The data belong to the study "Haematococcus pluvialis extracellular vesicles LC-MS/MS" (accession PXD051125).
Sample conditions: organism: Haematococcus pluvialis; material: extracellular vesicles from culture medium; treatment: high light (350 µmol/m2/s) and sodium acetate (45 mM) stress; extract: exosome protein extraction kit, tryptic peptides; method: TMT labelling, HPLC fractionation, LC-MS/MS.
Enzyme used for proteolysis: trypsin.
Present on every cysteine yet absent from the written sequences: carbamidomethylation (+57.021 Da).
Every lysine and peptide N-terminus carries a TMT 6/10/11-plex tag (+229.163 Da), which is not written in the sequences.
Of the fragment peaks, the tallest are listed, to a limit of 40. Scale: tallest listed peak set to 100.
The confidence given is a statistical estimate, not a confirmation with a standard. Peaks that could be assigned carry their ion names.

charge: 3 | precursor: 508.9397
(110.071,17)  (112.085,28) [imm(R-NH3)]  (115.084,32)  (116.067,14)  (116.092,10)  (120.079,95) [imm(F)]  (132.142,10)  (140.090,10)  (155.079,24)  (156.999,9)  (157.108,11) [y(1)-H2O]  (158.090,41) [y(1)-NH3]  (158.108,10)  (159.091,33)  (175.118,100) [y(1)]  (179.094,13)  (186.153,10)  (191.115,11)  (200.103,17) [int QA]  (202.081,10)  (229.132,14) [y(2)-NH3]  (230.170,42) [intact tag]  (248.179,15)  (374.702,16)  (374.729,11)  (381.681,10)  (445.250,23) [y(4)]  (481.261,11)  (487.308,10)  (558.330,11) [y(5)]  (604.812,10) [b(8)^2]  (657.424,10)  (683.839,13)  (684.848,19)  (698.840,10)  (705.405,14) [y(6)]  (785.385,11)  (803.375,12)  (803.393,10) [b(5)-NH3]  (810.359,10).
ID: FRDGDFIQAAR, probability 0.99
Modifications: only the fixed ones; Theoretical neutral mass: 1523.8048 Da; Error: -4.9 ppm; Explained intensity: 53%; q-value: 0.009; Observed mass: 1523.797 Da; Specificity: one end was not made by the enzyme